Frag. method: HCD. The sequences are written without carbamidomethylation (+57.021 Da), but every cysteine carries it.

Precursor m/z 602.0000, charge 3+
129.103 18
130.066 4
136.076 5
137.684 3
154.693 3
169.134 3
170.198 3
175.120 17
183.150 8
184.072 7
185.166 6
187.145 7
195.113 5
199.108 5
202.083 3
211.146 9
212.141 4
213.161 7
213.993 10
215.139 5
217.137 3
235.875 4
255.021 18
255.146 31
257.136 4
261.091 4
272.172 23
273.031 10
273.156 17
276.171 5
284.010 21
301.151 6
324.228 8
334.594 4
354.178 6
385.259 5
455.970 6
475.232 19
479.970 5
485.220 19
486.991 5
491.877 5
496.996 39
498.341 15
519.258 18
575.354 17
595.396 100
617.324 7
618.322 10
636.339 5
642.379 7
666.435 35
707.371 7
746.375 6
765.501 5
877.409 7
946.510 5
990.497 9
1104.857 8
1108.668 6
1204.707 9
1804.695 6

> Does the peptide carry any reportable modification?
No reportable modification.

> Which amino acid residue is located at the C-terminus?
R, that is, arginine.

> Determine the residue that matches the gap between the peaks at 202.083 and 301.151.
Taking the difference yields 99.068, in agreement with valine (V), residue mass 99.068.

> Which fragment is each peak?
y1 (175.120); int. PL-CO (183.150); b3-H2O (184.072); int. PP (195.113); int. PT (199.108); b3 (202.083); int. PL (211.146); y2-NH3 (255.146); y2 (272.172); a4 (273.156); b4 (301.151); int. PLL (324.228); y3 (385.259); b6-H2O (485.220); y4 (498.341); y5 (595.396); y13-H2O++ (642.379); y6 (666.435); y7 (765.501); y12 (1204.707)

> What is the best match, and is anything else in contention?
- GSGVMAPPSGPTVAPLLPR: 0.99

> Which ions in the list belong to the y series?
y1, y2, y3, y4, y5, y6, y7 and y12.